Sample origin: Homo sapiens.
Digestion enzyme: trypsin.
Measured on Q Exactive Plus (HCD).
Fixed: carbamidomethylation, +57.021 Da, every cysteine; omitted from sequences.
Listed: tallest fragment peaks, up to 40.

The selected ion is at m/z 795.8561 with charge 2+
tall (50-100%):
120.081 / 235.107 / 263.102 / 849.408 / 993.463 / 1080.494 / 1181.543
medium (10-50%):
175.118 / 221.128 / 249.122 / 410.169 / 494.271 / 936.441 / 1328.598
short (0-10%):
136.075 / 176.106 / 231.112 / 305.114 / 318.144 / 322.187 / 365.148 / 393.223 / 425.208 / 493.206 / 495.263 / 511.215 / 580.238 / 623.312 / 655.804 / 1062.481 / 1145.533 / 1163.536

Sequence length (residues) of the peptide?
Residues: 14.

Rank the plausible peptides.
DFFTSGSPEETAFR [confident]

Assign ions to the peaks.
F immonium (120.081) | y1 (175.118) | int FT-CO (221.128) | int FT-H2O (231.112) | a2 (235.107) | int FT (249.122) | b2 (263.102) | y2 (322.187) | y3 (393.223) | b3 (410.169) | y7²⁺ (425.208) | b4-H2O (493.206) | y4 (494.271) | b4 (511.215) | b5-H2O (580.238) | y5 (623.312) | y12-H2O²⁺ (655.804) | y7 (849.408) | y8 (936.441) | y9 (993.463) | y10-H2O (1062.481) | y10 (1080.494) | y11-H2O (1163.536) | y11 (1181.543) | y12 (1328.598)

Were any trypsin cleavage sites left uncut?
There are none.

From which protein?
Dynamin-like GTPase OPA1, mitochondrial (OPA1, O60313), residues 181 to 194.